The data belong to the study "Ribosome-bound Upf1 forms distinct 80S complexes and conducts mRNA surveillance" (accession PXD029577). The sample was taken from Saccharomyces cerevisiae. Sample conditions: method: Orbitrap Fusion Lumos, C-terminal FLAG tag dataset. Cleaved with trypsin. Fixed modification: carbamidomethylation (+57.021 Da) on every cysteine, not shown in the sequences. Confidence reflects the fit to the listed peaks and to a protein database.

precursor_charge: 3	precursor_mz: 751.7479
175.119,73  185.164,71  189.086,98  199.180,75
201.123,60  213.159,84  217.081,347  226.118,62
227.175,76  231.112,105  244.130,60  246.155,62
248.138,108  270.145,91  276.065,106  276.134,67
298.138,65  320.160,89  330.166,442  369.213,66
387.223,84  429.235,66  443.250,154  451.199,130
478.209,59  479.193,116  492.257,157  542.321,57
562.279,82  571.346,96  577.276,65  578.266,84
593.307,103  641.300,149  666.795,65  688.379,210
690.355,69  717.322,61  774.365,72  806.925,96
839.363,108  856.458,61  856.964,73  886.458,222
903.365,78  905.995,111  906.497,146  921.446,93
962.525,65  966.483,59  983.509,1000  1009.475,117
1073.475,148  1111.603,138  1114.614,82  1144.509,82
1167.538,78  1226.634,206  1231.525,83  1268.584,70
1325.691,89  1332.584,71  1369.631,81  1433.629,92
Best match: SELIVVSSLVDKPPNLGGICR, very high, 99%
PTMs: only the fixed ones; Chemical formula: C98H169N27O31S; Error: +0.9 ppm; Matched intensity: 56%; From protein: tRNA (guanosine(18)-2'-O)-methyltransferase (TRM3, Q07527); Residues: 1284-1304; Taxon: Saccharomyces cerevisiae
Ions assigned:
- 175.119: y1
- 185.164: int(IV-CO)
- 189.086: a2
- 199.180: int(LI-CO)
- 201.123: int(SL)
- 213.159: int(IV)
- 217.081: b2
- 227.175: int(LI)
- 244.130: int(DK)
- 330.166: b3
- 387.223: int(VSSL)
- 443.250: b4
- 492.257: y9^2+
- 542.321: b5
- 562.279: y5
- 806.925: y15^2+
- 856.458: y16^2+
- 856.964: y16^2+ iso1
- 886.458: y8
- 905.995: y17^2+
- 906.497: y17^2+ iso1
- 962.525: y18^2+
- 966.483: y9-NH3
- 983.509: y9
- 1111.603: y10
- 1226.634: y11
- 1325.691: y12